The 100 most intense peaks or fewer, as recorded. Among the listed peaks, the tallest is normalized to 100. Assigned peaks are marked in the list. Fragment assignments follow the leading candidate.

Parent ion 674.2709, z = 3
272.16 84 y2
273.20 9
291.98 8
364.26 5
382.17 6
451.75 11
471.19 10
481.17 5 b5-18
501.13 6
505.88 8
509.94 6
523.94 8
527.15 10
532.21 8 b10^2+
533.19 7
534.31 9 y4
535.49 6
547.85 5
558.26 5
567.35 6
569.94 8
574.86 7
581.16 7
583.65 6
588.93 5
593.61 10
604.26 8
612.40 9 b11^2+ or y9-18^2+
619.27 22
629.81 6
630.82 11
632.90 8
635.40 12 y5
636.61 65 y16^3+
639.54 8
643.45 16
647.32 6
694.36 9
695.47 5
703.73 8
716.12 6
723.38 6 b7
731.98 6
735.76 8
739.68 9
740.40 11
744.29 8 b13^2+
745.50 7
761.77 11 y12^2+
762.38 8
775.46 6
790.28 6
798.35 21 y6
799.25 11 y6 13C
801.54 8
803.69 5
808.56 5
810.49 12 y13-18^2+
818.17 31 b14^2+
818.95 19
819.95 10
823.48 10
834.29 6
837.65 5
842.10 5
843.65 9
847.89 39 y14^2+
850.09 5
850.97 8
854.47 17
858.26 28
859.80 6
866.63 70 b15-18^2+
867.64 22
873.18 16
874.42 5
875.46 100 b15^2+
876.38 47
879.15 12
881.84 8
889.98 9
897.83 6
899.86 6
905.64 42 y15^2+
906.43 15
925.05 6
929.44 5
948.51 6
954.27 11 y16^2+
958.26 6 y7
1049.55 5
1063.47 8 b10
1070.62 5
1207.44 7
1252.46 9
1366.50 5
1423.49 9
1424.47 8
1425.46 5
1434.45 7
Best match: NPDGDSHGPWC(cam)YTM(ox)DPR
Match confidence: confident
Explained intensity: 45%
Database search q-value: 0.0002
Species: Homo sapiens
Precursor neutral mass: 2019.791 Da

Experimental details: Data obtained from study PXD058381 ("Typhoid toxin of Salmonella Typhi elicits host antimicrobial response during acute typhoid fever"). The sample derives from Homo sapiens. Sample details: material: blood plasma, immunodepleted of 14 abundant proteins. The proteins underwent trypsin digestion. The spectra come from LTQ Orbitrap Elite, and fragmentation was by CID. Fragment m/z values are accurate only to about 0.5.